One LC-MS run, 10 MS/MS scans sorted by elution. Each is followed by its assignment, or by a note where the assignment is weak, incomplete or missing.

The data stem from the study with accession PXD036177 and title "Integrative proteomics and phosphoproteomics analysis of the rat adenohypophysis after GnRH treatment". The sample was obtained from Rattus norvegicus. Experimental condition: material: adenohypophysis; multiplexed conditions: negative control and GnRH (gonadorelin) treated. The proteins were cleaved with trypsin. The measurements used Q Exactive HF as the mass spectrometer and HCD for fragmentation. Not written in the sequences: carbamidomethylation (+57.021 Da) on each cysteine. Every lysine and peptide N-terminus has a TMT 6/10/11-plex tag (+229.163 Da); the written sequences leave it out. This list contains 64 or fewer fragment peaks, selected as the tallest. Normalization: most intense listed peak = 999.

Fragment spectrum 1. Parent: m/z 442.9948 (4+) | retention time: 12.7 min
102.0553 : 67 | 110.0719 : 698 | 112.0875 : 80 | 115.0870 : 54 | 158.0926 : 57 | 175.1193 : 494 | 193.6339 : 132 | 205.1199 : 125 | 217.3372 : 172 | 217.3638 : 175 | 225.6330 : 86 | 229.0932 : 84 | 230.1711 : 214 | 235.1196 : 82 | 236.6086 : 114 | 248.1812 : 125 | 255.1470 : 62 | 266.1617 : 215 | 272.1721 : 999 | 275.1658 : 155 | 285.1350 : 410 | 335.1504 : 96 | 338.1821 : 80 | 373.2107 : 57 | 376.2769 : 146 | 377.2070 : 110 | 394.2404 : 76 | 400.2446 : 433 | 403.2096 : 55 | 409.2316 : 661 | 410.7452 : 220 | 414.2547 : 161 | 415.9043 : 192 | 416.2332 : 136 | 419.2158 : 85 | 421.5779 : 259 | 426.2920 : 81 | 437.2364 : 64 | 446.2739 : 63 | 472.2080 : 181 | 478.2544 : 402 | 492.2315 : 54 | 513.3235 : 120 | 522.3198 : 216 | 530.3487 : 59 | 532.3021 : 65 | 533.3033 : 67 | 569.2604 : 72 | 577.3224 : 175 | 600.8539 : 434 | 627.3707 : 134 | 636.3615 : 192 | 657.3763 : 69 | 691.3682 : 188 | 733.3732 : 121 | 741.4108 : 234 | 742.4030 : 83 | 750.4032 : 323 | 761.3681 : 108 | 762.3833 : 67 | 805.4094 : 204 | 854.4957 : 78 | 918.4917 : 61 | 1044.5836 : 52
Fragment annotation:
110.0719 → Imm-H
175.1193 → y1
600.8539 → b6 2+
285.1350 → y4 2+
230.1711 → whole tag
472.2080 → y3
236.6086 → y3 2+
335.1504 → y2
112.0875 → Imm-R-NH3
569.2604 → y4
102.0553 → Imm-E
158.0926 → y1-NH3
Possible identities:
1. QQELKDPHCR | 90%
Calculated monoisotopic mass: 1767.9456 Da
Error: +2.5 ppm
Intensity explained: 26%
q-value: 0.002
Order not shown by the fragments: Q1-D6
Likely interfering peptide: M[+15.9949]TVNNLHPR, 3+, precursor 442.91. Ions: y2 272.1721, y3 409.2316, b2 478.2544, y4 522.3198, b3 577.3224, y5 636.3615, b4 691.3682, y6 750.4032, b5 805.4094, b6 918.4917

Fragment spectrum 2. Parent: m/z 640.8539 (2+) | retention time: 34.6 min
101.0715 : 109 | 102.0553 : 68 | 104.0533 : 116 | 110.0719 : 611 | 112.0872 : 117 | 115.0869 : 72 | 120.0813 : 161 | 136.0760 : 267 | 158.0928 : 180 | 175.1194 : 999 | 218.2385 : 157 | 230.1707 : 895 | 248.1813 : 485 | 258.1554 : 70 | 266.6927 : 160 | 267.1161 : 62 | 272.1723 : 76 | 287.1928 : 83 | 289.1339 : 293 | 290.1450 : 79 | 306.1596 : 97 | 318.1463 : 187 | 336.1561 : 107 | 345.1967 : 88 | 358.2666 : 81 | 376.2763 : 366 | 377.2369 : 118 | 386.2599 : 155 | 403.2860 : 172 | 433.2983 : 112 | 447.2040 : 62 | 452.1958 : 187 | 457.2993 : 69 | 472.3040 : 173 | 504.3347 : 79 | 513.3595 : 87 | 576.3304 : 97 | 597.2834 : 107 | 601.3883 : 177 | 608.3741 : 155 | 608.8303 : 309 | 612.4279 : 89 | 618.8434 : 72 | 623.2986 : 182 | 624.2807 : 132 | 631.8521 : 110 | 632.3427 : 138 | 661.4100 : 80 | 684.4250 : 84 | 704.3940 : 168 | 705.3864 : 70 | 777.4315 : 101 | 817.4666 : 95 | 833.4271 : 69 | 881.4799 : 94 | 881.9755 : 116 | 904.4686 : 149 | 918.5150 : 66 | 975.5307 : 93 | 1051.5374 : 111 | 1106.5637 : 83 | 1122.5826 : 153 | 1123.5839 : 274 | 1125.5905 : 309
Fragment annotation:
175.1194 → y1
230.1707 → whole tag
289.1339 → y2-NH3
158.0928 → y1-NH3
704.3940 → b4
120.0813 → Imm-F
904.4686 → y8
632.3427 → parent-NH3 2+
377.2369 → b1
112.0872 → Imm-R-NH3
104.0533 → Imm-M
631.8521 → parent-H2O 2+
101.0715 → Imm-Q
306.1596 → y2
576.3304 → b3
817.4666 → b5
975.5307 → b7
833.4271 → y7
918.5150 → b6
447.2040 → y4-NH3
Possible identities:
1. FAQQITGMR | 99%
Calculated monoisotopic mass: 1279.6910 Da
Error: +1.8 ppm
Intensity explained: 38%
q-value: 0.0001
Order not shown by the fragments: none

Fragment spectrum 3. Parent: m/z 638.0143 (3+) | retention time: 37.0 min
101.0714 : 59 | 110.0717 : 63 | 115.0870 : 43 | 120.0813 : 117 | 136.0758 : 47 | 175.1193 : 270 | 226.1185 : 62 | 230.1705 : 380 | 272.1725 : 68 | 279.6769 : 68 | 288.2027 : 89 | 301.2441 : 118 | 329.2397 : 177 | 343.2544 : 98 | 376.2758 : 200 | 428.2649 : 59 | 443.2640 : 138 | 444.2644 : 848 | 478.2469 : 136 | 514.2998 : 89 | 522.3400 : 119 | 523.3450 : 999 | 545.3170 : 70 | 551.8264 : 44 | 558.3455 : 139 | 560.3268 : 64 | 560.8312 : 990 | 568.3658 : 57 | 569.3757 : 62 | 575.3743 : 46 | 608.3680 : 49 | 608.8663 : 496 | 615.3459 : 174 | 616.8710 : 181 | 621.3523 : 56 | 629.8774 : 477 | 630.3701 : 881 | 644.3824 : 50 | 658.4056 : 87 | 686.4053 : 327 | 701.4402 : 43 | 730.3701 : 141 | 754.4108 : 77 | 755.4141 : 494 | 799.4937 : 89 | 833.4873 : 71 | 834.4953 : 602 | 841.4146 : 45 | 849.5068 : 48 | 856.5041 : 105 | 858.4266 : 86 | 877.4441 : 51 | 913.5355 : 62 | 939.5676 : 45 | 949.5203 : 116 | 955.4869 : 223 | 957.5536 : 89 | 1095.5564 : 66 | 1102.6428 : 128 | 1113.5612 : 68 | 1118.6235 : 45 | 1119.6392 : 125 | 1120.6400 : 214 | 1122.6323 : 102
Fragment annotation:
230.1705 → whole tag
686.4053 → b4
175.1193 → y1
955.4869 → y8
615.3459 → y5
730.3701 → y6
558.3455 → b3
478.2469 → y8 2+
856.5041 → b6
957.5536 → b7
514.2998 → y4
799.4937 → b5
288.2027 → y2
658.4056 → a4
858.4266 → y7
1113.5612 → y10
1095.5564 → y10-H2O
101.0714 → Imm-Q
841.4146 → y7-NH3
Possible identities:
1. TLNQLGTPQDTPELR | 90%
Calculated monoisotopic mass: 1911.0264 Da
Error: -2.8 ppm
Intensity explained: 23%
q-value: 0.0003
Protein match: Syntaxin-7 (Stx7, O70257)
Order not shown by the fragments: T1-N3, P12-E13

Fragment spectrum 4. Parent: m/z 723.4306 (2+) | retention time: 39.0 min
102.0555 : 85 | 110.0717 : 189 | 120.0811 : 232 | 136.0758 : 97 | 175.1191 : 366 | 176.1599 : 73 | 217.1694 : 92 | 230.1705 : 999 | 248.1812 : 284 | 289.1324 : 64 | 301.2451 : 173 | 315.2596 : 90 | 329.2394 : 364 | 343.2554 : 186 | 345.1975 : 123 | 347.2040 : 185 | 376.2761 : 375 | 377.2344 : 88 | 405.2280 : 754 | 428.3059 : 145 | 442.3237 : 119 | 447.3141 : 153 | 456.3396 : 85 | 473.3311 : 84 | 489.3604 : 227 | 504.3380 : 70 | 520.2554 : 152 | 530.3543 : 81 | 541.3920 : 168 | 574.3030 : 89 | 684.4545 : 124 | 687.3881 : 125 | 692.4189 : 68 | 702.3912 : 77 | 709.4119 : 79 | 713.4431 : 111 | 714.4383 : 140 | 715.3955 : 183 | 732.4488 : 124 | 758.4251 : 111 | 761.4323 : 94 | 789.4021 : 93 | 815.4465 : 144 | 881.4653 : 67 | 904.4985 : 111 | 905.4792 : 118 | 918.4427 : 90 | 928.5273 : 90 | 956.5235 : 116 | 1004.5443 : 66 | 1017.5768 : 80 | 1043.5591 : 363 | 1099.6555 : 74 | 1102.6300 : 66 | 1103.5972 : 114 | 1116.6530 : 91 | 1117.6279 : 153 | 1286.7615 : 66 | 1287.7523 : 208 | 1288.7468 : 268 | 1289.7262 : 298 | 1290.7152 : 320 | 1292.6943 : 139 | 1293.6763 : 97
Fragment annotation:
230.1705 → whole tag
175.1191 → y1
329.2394 → b1
347.2040 → y3
301.2451 → a1
541.3920 → b3
1117.6279 → y11
442.3237 → b2
905.4792 → y9
1099.6555 → b9
1004.5443 → y10
Possible identities:
1. VLVASATLDTAR | 90%
Calculated monoisotopic mass: 1444.8452 Da
Error: +1.0 ppm
Intensity explained: 26%
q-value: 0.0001
Protein match: Pre-mRNA-splicing factor ATP-dependent RNA helicase DHX16 (Dhx16, A0A9K3Y7B8)
Order not shown by the fragments: A4-D9, T10-A11

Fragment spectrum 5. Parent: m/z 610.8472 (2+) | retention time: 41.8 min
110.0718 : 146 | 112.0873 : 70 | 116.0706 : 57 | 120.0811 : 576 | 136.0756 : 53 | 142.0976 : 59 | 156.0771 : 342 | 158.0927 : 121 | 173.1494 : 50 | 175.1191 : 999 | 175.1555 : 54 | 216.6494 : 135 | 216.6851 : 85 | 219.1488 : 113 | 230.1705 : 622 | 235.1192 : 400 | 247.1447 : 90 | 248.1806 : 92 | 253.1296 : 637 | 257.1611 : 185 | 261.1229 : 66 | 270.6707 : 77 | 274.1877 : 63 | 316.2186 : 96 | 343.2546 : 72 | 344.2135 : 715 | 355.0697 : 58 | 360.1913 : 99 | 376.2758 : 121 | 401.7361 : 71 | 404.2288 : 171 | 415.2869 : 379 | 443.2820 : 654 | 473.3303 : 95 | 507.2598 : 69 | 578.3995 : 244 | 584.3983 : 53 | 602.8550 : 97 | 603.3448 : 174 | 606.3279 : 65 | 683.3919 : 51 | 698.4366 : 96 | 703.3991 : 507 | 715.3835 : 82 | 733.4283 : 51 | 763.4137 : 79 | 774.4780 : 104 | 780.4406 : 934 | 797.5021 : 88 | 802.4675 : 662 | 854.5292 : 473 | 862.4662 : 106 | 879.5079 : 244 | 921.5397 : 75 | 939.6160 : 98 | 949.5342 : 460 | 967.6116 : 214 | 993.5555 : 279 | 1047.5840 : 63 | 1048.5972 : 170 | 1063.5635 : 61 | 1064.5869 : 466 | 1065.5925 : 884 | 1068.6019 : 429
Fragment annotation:
175.1191 → y1
230.1705 → whole tag
120.0811 → Imm-F
158.0927 → y1-NH3
862.4662 → b5
715.3835 → b4
112.0873 → Imm-R-NH3
733.4283 → y6
Possible identities:
1. EELNFLAR | 65%
2. EEILNAFR | 25%
Another sequence also explains some of the peaks.

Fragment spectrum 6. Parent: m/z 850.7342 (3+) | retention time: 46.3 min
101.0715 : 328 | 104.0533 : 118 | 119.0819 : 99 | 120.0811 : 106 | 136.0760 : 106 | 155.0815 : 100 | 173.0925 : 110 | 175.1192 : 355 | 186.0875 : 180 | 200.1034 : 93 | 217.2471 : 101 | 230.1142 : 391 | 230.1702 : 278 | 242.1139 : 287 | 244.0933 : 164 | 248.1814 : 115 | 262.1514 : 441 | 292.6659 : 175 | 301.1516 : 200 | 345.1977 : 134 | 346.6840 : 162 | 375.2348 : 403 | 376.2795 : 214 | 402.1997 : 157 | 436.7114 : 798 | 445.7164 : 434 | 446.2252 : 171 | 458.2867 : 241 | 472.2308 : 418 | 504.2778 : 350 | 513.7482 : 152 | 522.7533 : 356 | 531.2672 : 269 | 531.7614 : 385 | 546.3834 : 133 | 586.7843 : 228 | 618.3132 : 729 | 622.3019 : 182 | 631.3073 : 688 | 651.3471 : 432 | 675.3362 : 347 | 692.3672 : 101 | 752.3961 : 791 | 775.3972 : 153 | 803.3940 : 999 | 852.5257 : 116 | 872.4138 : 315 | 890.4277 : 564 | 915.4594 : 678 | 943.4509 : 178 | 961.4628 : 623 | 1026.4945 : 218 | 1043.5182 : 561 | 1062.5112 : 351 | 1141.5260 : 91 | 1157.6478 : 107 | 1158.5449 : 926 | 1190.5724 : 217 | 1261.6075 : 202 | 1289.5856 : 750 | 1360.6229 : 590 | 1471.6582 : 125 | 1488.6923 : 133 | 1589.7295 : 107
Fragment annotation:
803.3940 → b5
1158.5449 → y9
752.3961 → y6
1289.5856 → y10
618.3132 → b3
915.4594 → y7
961.4628 → b7
1360.6229 → y11
890.4277 → b6
1043.5182 → y8
262.1514 → y2
651.3471 → y5
375.2348 → y3
230.1142 → TQ internal
175.1192 → y1
1062.5112 → b8
504.2778 → y4
675.3362 → b4
101.0715 → Imm-Q
872.4138 → b6-H2O
230.1702 → whole tag
458.2867 → b2
1026.4945 → y8-NH3
1190.5724 → b9
1261.6075 → b10
301.1516 → ATQ internal
186.0875 → GQ internal
943.4509 → b7-H2O
244.0933 → DQ internal
775.3972 → a5
513.7482 → y8-NH3 2+
345.1977 → b1
1488.6923 → y12
1471.6582 → y12-NH3
104.0533 → Imm-M
173.0925 → AT internal
1589.7295 → y13
136.0760 → Imm-Y
120.0811 → Imm-F
155.0815 → AT-H2O internal
200.1034 → QA internal
1141.5260 → y9-NH3
Possible identities:
1. DLCGQSATQAMDQYTFELSR | 99%
Calculated monoisotopic mass: 2549.1729 Da
Error: +3.1 ppm
Intensity explained: 72%
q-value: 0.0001
Protein match: Vitamin D-binding protein (Gc, P04276)
Order not shown by the fragments: none

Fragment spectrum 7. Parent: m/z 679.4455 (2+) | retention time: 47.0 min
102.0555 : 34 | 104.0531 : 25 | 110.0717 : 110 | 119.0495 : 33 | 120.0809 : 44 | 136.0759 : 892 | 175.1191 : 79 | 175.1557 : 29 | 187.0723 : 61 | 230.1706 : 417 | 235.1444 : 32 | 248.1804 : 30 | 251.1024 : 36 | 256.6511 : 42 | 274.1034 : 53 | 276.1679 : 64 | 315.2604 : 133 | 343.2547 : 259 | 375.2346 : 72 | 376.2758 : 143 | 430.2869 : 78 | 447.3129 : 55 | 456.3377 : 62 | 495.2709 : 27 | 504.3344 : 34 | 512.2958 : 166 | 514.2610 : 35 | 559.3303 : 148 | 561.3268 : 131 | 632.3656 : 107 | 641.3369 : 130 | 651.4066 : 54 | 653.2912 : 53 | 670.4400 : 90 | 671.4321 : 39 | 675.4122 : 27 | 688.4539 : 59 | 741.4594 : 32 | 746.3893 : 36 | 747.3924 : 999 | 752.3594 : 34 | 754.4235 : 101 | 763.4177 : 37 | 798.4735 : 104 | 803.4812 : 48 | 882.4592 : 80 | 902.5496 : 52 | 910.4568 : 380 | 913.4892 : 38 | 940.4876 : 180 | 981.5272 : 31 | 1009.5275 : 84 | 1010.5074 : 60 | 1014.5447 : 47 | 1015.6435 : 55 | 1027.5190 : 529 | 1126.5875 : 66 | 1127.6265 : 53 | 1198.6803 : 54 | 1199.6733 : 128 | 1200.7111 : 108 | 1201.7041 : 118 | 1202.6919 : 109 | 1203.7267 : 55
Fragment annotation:
230.1706 → whole tag
343.2547 → b1
376.2758 → y1
315.2604 → a1
670.4400 → b4
456.3377 → b2
688.4539 → y4
1015.6435 → y7
902.5496 → y6
803.4812 → y5
671.4321 → y4-NH3
504.3344 → y2
Possible identities:
1. ILVDALQK | 90%
Calculated monoisotopic mass: 1356.8746 Da
Error: +1.3 ppm
Intensity explained: 19%
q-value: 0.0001
Protein match: Renin receptor (Atp6ap2, Q6AXS4)
Order not shown by the fragments: A5-L6

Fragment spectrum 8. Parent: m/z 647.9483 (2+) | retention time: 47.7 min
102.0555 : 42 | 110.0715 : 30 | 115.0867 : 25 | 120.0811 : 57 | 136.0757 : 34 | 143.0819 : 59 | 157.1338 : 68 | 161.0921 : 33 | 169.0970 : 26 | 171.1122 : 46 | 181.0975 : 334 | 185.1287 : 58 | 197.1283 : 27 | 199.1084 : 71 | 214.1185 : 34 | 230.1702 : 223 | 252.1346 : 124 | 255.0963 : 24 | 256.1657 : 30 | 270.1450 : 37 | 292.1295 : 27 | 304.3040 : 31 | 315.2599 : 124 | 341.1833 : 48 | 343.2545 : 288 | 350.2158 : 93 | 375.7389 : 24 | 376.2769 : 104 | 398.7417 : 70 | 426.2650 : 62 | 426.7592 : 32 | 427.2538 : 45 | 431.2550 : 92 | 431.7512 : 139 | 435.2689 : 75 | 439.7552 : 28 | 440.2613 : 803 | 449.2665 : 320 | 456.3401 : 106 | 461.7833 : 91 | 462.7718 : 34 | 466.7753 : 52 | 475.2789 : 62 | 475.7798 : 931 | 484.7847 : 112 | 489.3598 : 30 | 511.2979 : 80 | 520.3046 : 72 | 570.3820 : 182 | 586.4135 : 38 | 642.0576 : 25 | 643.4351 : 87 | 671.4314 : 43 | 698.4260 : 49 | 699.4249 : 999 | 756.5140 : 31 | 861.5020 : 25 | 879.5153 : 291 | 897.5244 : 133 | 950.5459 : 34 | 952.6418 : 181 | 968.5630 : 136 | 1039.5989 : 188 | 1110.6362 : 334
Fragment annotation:
343.2545 → b1
230.1702 → whole tag
952.6418 → y7
315.2599 → a1
376.2769 → y1
643.4351 → y4
586.4135 → y3
756.5140 → y5
489.3598 → y2
Possible identities:
1. IPVIGPLK | 90%
Calculated monoisotopic mass: 1293.8790 Da
Error: +2.4 ppm
Intensity explained: 14%
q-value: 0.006
Protein match: Lysosomal phospholipase A and acyltransferase (Pla2g15, Q675A5)
Order not shown by the fragments: P2-V3

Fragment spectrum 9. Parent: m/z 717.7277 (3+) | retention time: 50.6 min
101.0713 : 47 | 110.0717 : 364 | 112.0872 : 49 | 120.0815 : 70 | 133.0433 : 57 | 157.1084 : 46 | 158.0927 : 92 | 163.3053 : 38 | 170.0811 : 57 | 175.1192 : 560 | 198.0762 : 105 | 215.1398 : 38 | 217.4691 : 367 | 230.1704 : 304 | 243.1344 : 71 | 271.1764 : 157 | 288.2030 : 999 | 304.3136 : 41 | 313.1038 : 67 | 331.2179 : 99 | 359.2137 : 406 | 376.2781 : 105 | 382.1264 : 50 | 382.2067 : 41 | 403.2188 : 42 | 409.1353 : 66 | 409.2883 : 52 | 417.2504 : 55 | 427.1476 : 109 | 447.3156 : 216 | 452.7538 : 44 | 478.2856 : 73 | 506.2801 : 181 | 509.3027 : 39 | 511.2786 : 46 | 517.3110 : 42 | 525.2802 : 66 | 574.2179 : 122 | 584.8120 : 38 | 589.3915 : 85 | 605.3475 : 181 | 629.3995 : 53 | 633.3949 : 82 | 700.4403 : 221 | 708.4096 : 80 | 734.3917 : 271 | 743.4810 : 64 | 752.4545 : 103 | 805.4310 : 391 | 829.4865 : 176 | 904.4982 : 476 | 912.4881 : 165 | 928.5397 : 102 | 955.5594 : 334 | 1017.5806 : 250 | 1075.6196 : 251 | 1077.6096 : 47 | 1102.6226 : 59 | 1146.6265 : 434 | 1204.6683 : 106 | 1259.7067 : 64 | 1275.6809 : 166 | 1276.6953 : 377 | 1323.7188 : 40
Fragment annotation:
175.1192 → y1
110.0717 → Imm-H
955.5594 → y8
230.1704 → whole tag
912.4881 → b5
752.4545 → b4
158.0927 → y1-NH3
589.3915 → b3
478.2856 → y8 2+
120.0815 → Imm-F
525.2802 → b6 2+
743.4810 → y6
1102.6226 → y9
133.0433 → Imm-C(cam)
112.0872 → Imm-R-NH3
101.0713 → Imm-Q
157.1084 → y1-H2O
517.3110 → y4
Possible identities:
1. VLFYCHFPDLLLTQR | 99%
Calculated monoisotopic mass: 2150.1550 Da
Error: +2.9 ppm
Intensity explained: 26%
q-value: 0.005
Protein match: Alpha-1,3/1,6-mannosyltransferase ALG2 (Alg2, A6KJG8)
Order not shown by the fragments: V1-F3, P8-D9, L12-Q14
Likely interfering peptide: EFVEAVLELR, 2+, precursor 717.41. Ions: y2 288.2030, b2 506.2801, b3 605.3475, y5 629.3995, y6 700.4403, b4 734.3917, b5 805.4310, b6 904.4982, b7 1017.5806, y9 1075.6196, b8 1146.6265, b9 1259.7067

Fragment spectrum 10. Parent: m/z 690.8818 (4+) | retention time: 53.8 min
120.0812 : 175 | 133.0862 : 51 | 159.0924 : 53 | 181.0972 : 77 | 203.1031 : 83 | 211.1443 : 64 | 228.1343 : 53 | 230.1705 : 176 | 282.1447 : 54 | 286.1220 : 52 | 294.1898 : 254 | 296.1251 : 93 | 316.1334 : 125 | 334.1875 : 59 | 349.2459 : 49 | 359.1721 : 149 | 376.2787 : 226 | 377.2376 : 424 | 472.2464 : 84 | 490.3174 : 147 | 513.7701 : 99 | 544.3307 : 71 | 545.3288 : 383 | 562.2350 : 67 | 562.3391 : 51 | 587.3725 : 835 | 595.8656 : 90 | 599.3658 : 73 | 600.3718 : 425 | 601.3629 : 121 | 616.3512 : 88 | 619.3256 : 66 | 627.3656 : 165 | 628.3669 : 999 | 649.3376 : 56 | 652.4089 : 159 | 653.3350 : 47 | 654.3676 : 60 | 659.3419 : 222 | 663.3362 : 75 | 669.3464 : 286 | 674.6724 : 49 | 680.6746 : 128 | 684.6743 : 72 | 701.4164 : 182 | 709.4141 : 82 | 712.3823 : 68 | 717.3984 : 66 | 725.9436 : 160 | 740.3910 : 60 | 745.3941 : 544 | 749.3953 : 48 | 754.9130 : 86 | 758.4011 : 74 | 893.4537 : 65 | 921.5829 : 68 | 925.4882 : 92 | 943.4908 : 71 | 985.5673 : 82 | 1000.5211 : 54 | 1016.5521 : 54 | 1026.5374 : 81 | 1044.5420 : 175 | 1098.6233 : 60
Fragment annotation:
587.3725 → y3
745.3941 → b5
294.1898 → y3 2+
376.2787 → y1
701.4164 → y4
230.1705 → whole tag
1044.5420 → b8
120.0812 → Imm-F
359.1721 → PFN internal
490.3174 → y2
925.4882 → b7-H2O
616.3512 → b4
985.5673 → y7
1026.5374 → b8-H2O
943.4908 → b7
619.3256 → PFNLF internal
717.3984 → a5
1016.5521 → a8
Possible identities:
1. IEGSEPTTPFNLFIGNLNPNK | 90%
Calculated monoisotopic mass: 2759.4900 Da
Error: +2.9 ppm
Intensity explained: 37%
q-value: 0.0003
Protein match: Nucleolin (Ncl, P13383)
Order not shown by the fragments: I1-S4, P6-T7, P9-I14, G15-L17